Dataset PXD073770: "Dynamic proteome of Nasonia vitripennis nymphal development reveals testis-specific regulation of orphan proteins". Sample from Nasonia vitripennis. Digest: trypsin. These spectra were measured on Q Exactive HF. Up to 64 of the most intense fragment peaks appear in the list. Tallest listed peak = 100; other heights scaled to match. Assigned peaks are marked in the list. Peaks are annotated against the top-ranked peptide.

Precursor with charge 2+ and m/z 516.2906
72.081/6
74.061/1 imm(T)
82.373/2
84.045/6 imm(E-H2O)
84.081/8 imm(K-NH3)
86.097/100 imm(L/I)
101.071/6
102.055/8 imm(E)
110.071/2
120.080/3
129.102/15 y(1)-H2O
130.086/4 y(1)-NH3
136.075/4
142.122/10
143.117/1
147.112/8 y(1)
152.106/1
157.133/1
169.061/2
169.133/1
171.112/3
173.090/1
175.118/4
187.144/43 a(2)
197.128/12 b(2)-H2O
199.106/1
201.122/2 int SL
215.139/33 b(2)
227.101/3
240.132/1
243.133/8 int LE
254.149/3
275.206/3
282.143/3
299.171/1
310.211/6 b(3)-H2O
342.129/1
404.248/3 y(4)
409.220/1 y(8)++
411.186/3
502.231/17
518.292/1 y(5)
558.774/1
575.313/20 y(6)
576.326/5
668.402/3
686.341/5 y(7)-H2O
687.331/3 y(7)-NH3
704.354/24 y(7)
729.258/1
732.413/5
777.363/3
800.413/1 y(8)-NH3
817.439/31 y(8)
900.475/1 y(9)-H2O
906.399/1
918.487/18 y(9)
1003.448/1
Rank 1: ITLEGNGSLK [almost certain, 99%]
PTMs: none
Precursor error: +0.7 ppm
Matched intensity: 78%
Cleavages seen: 7 of 9
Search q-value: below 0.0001
Protein: Apolipophorins (100120378, A0A7M7G5E8)
Organism: Nasonia vitripennis
Stretches of unproven order: G7-L9